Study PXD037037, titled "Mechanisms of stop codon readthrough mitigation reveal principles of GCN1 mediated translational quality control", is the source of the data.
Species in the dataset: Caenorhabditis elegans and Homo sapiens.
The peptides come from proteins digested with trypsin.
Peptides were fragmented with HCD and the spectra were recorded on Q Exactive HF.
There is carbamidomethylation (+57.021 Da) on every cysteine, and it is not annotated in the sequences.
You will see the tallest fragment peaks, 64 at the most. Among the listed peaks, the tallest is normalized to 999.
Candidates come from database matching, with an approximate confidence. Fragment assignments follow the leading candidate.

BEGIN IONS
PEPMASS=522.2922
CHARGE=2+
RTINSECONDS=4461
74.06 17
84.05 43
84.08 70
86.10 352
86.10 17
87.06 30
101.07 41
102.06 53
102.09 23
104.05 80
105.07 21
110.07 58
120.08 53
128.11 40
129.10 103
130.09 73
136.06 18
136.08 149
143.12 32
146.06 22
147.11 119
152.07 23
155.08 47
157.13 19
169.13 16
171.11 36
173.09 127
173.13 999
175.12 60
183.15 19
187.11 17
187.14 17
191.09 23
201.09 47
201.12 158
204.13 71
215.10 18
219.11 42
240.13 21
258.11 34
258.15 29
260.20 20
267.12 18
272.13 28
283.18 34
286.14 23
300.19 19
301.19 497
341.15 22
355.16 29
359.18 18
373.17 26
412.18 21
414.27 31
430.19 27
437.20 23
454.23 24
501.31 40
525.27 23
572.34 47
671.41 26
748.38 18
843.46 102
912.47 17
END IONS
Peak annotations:
immonium K-NH3	84.08
immonium L/I	86.10
y1-H2O	129.10
y1-NH3	130.09
internal IG-CO	143.12
y1	147.11
internal PG	155.08
internal IG	171.11
a2	173.13
y2-NH3	187.11
b2	201.12
y2	204.13
internal DV	215.10
b3-H2O	240.13
b3	258.15
internal GDV	272.13
y3-H2O	283.18
internal IGD	286.14
y3	301.19
b4-H2O	355.16
b4	373.17
y4	414.27
b5-H2O	454.23
y5	501.31
b6-H2O	525.27
y6	572.34
y7	671.41
y9	843.46
Proposed sequence: SIGDVASLPGK, probability 0.99
Mods: none
Monoisotopic mass: 1042.5659 Da
Error: +3.8 ppm
Explained intensity: 70%
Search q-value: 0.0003
Measured neutral mass: 1042.570 Da